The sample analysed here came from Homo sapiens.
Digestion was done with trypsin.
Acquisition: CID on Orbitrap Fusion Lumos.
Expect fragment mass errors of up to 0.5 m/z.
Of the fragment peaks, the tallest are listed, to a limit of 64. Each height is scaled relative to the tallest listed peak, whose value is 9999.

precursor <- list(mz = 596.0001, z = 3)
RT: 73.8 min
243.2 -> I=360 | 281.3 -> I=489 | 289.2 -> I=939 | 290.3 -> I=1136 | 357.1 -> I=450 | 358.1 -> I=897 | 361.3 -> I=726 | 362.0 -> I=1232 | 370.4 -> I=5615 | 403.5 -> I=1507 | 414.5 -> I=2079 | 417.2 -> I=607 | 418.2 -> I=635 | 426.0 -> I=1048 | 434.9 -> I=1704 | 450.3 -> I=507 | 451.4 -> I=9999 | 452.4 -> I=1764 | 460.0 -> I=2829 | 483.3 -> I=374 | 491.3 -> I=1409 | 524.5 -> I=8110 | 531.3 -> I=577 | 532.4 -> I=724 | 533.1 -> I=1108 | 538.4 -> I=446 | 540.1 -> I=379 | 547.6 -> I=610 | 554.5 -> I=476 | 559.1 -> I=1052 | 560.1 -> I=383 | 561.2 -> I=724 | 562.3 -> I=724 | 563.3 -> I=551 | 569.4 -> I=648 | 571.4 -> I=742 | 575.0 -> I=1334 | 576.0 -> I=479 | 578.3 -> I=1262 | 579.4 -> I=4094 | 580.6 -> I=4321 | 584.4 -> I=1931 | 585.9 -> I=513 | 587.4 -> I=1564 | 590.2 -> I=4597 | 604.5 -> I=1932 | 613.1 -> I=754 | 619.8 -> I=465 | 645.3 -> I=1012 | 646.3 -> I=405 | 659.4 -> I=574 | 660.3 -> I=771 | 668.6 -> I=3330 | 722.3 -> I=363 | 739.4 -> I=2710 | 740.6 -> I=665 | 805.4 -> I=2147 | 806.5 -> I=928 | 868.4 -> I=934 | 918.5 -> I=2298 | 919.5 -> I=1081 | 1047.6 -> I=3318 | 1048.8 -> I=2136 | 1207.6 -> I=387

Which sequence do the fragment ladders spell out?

The precursor, m/z 596.0001 with charge state 3+, has neutral mass 1784.978 Da.

y series, read from the C-terminus, beginning at water plus a proton (19.018):
y1 451.4: +432.4 = K(+304.21)
y2 579.4: +128.0 = Q
y3 739.4: +160.0 = C(+57.02)
y4 868.4: +129.0 = E
Subtract the last y ion from the whole peptide (MH+): 917.6 = a gap (residues unknown)

b ions read from the N-terminal end; the starting point is a proton (1.007):
b1 418.2: +417.2 = L/I with the terminal +304.21
b2 532.4: +114.2 = N
b3 645.3: +112.9 = L/I
b4 805.4: +160.1 = C(+57.02)
b5 918.5: +113.1 = L/I
b6 1047.6: +129.1 = E
b7 1207.6: +160.0 = C(+57.02)
From the end of the b ladder to the whole peptide (MH+, less water): 560.4 = a gap that fits K(+304.21) + Q (order open)

[+304.2071]-INLC[+57.0215]LEC[+57.0215]QK[+304.2071], calculated mass 1784.977 Da, is the peptide that was matched. These steps cannot tell L from I.

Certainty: 99%
Identified fragments:
y1: 451.4
b6 2+: 524.5
y3 2+: 370.4
p-H2O 3+: 590.2
y2: 579.4
b8 2+: 668.6
b6: 1047.6
b5 2+: 460.0
y3: 739.4
b5: 918.5
b4: 805.4
b7 2+: 604.5
y1 iso1: 452.4
y4 2+: 434.9
b4 2+: 403.5
y5 2+: 491.3
y2 2+: 290.3
b5 iso1: 919.5
b3: 645.3
y4: 868.4
b4 iso1: 806.5
y6 2+: 571.4
b2: 532.4
y3 iso1: 740.6
b1: 418.2
b8-H2O 2+: 659.4
b3 iso1: 646.3
b7: 1207.6
y3-NH3: 722.3